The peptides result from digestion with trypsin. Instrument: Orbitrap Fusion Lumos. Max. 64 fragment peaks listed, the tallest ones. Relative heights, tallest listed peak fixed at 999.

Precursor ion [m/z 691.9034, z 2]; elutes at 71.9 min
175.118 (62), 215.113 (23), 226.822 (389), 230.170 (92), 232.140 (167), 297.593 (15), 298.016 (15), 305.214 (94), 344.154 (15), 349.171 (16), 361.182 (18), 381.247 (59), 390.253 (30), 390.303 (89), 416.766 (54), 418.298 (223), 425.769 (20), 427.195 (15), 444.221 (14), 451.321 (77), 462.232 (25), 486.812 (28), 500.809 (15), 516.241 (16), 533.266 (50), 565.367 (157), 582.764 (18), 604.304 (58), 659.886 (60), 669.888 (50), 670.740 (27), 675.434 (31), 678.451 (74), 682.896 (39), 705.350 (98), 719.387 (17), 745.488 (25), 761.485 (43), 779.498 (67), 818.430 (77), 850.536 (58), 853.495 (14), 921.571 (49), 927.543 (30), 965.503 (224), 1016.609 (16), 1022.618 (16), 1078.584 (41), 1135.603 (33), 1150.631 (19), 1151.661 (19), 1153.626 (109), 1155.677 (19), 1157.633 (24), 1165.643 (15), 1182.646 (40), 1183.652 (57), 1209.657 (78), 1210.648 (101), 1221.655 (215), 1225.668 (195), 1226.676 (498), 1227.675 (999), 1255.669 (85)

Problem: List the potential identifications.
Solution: [TMTpro]-LFITAATEGR (confidence 99%)

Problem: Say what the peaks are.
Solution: 175.118 (y(1)) | 215.113 (y(2)-NH3) | 232.140 (y(2)) | 305.214 (intact tag) | 344.154 (y(3)-NH3) | 361.182 (y(3)) | 390.303 (a(1)) | 418.298 (b(1)) | 444.221 (y(4)-H2O) | 462.232 (y(4)) | 516.241 (y(5)-NH3) | 533.266 (y(5)) | 565.367 (b(2)) | 604.304 (y(6)) | 678.451 (b(3)) | 682.896 (parent-H2O++) | 705.350 (y(7)) | 761.485 (b(4)-H2O) | 779.498 (b(4)) | 818.430 (y(8)) | 850.536 (b(5)) | 921.571 (b(6)) | 965.503 (y(9)) | 1022.618 (b(7)) | 1151.661 (b(8))

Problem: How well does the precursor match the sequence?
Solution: Expected m/z 691.9018; deviation +2.3 ppm.

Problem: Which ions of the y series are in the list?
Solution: y1, y2, y3, y4, y5, y6, y7, y8 and y9.

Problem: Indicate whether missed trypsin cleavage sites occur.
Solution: There are none.

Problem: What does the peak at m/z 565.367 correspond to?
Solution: Ion b(2) is the peak at m/z 565.367: the first 2 residues (LF), charge 1+.